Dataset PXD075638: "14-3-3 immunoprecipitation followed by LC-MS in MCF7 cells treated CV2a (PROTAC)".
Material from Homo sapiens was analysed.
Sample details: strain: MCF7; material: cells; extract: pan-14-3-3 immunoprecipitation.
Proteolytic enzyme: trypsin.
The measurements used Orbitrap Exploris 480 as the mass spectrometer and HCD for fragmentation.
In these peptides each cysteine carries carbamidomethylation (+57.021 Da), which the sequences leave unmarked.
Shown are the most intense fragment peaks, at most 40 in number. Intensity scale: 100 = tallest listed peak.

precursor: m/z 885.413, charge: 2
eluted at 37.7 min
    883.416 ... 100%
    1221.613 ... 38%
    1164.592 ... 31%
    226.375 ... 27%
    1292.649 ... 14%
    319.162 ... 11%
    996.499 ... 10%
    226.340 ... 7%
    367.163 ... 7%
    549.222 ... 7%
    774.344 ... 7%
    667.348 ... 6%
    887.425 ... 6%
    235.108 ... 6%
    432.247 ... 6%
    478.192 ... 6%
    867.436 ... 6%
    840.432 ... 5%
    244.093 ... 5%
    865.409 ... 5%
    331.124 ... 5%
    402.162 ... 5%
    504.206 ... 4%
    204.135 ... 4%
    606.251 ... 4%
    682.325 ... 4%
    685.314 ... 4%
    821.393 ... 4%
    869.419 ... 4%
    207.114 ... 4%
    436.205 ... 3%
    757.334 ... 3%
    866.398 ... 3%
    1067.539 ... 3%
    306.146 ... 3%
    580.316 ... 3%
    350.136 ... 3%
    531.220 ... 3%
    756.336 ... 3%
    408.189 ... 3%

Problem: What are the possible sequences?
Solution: FSDQAGPAIPTSNSYSK
Match confidence: fairly high

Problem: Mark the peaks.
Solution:
y6: 685.314
y8 +PT: 883.416
y9 +I: 996.499
y10 +A: 1067.539
y11 +P: 1164.592
y12 +G: 1221.613
y13 +A: 1292.649
b2 +FS: 235.108
b3 +D: 350.136
b4 +Q: 478.192
b6 +AG: 606.251
b8 +PA: 774.344
b9 +I: 887.425
y8-18: 865.409
y8-17: 866.398
b5-18: 531.220
b8-18: 756.336
b9-18: 869.419
a2: 207.114
int DQ: 244.093
int SDQ: 331.124
int SDQA: 402.162

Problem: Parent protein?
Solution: Isoform 13 of Serine/threonine-protein kinase MARK2 (MARK2, Q7KZI7-13), residues 375 to 391.